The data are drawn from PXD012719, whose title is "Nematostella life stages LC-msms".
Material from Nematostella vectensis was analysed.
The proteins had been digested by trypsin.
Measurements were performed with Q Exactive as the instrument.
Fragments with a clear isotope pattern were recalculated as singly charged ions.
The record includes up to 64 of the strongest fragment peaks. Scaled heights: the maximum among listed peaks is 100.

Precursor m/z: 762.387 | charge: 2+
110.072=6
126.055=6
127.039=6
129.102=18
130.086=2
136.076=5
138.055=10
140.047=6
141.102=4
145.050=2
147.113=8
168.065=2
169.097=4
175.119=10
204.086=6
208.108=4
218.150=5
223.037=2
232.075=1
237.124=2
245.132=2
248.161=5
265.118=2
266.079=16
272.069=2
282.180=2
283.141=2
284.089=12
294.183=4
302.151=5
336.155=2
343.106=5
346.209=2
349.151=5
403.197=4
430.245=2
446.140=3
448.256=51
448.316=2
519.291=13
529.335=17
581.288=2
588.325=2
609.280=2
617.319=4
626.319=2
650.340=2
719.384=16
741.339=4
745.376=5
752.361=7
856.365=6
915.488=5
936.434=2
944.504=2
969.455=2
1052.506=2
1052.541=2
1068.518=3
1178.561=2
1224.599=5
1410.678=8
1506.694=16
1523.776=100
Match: LWGDHGQAALEQAK
Estimated confidence: high
Calculated monoisotopic mass: 1522.7528 Da
Share of listed intensity explained: 15%
Cleavages seen: 8 of 13
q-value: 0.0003
Protein's organism: Nematostella vectensis
Stretches of unproven order: G3-D4, G6-A9, L10-E11
Ions assigned: 147.11 = y1; 218.15 = y2; 346.21 = y3; 915.49 = y9; 1052.54 = y10; 1224.60 = y12; 1410.68 = y13; 609.28 = b5; 936.43 = b9; 1178.56 = b11; 129.10 = y1-H2O; 130.09 = y1-NH3; 581.29 = a5; 110.07 = H immonium